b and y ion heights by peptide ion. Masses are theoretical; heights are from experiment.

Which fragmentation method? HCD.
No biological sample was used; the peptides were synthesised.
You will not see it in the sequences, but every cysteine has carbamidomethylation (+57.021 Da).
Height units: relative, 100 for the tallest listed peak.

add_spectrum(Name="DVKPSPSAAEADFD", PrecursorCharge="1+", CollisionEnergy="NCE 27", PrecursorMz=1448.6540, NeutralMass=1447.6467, msms=[(1106.464,100,"y11"),(1333.627,60,"y13"),(1168.548,46,"b12"),(922.379,34,"y9"),(1234.559,23,"y12"),(1315.616,20,"b13"),(982.484,19,"b10"),(1053.521,16,"b11"),(853.441,12,"b9"),(782.404,8,"b8")])

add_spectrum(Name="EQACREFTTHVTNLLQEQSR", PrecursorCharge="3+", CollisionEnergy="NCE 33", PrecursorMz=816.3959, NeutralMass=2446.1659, msms=[(1088.569,100,"y9"),(1123.484,47,"b9"),(760.395,47,"y6"),(987.522,42,"y8"),(630.775,39,"b10^2+"),(1187.638,35,"y10"),(647.311,33,"y5"),(873.479,24,"y7"),(680.309,22,"b11^2+"),(844.396,18,"b14^2+"),(787.854,17,"b13^2+"),(175.119,15,"y1"),(519.252,14,"y4"),(730.833,14,"b12^2+"),(662.852,11,"y11^2+"),(390.210,10,"y3"),(1022.436,9,"b8"),(258.108,7,"b2"),(1260.543,7,"b10"),(900.939,6,"b15^2+"),(262.151,5,"y2"),(921.388,4,"b7")])

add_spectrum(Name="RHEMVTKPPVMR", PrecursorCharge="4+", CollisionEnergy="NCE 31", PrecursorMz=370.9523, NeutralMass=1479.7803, msms=[(502.281,100,"y4"),(599.333,76,"y5"),(300.170,41,"y5^2+"),(423.210,40,"b3"),(294.167,35,"b2"),(554.250,28,"b4"),(175.119,25,"y1"),(212.109,23,"b3^2+"),(405.228,19,"y3"),(306.159,17,"y2"),(653.319,16,"b5"),(147.587,15,"b2^2+"),(277.629,12,"b4^2+"),(251.644,10,"y4^2+"),(754.366,9,"b6"),(203.118,8,"y3^2+"),(327.176,7,"b8^3+"),(828.476,7,"y7"),(727.428,5,"y6"),(464.276,4,"y8^2+"),(364.218,4,"y6^2+"),(529.796,3,"y9^2+"),(377.687,2,"b6^2+"),(414.742,2,"y7^2+"),(490.261,1,"b8^2+"),(927.544,1,"y8"),(588.321,1,"b10^2+"),(882.461,1,"b7"),(353.533,1,"y9^3+")])

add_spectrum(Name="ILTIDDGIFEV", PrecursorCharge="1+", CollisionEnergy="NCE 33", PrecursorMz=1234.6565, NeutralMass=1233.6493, msms=[(328.223,100,"b3"),(227.175,72,"b2"),(728.383,54,"b7"),(394.197,44,"y3")])

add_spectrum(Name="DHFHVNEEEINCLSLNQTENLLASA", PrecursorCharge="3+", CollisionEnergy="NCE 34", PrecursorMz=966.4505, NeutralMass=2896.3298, msms=[(569.233,100,"b9^2+"),(177.087,96,"y2"),(762.812,40,"b12^2+"),(1137.460,37,"b9"),(636.289,33,"b5"),(682.797,27,"b11^2+"),(504.712,24,"b8^2+"),(537.220,24,"b4"),(625.775,24,"b10^2+"),(1250.544,22,"b10"),(248.124,21,"y3"),(253.093,21,"b2"),(879.374,17,"b7"),(1008.417,16,"b8"),(400.162,15,"b3"),(862.870,14,"b14^2+"),(819.354,12,"b13^2+"),(750.332,11,"b6"),(1212.530,11,"b20^2+"),(440.191,9,"b7^2+"),(1364.587,8,"b11"),(1040.463,7,"b17^2+"),(1269.072,7,"b21^2+"),(361.208,5,"y4"),(1090.987,5,"b18^2+"),(976.434,5,"b16^2+"),(1155.508,5,"b19^2+"),(375.670,4,"b6^2+"),(946.484,4,"y9"),(1060.527,4,"y10")])